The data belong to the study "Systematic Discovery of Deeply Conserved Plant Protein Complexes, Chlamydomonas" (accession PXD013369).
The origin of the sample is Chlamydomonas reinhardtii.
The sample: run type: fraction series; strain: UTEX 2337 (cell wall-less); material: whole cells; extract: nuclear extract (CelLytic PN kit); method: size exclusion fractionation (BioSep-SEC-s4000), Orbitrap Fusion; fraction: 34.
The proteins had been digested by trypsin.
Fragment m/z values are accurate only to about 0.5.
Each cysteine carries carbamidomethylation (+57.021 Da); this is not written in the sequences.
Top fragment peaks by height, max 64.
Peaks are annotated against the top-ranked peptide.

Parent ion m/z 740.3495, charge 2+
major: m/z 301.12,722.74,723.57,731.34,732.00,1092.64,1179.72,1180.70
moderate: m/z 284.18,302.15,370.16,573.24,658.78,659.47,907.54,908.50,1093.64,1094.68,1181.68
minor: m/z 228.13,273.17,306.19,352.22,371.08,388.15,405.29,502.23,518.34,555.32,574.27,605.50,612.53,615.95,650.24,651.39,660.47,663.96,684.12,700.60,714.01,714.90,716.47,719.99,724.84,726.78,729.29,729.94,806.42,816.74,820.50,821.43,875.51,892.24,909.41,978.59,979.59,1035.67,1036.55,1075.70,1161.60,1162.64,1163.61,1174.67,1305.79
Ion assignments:
306.19 → y2 +MR
405.29 → y3 +V
518.34 → y4 +I
605.50 → y5 +S
820.50 → y7 +TN
907.54 → y8 +S
978.59 → y9 +A
1035.67 → y10 +G
1092.64 → y11 +G
1179.72 → y12 +S
658.78 → y13++ +H
301.12 → b2 +YH
502.23 → b5 +SGG
573.24 → b6 +A
875.51 → b9 +STN
1174.67 → b12 +SIV
1305.79 → b13 +M
1161.60 → y12-H2O
1162.64 → y12-NH3
284.18 → b2-NH3
370.16 → b3-H2O
555.32 → b6-H2O
273.17 → a2
731.34 → prec-H2O++
371.08 → b3-H2O M+1
574.27 → b6 M+1
821.43 → y7 M+1
908.50 → y8 M+1
979.59 → y9 M+1
1036.55 → y10 M+1
1093.64 → y11 M+1
1163.61 → y12-NH3 M+1
1180.70 → y12 M+1
ID: YHSGGASTNSIVMR
Match confidence: 99%
Elemental formula: C61H98N20O21S; Calculated monoisotopic mass: 1478.6936 Da; Intensity explained: 60%; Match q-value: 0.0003; Measured neutral mass: 1478.684 Da; Residues the ladder does not order: T8-N9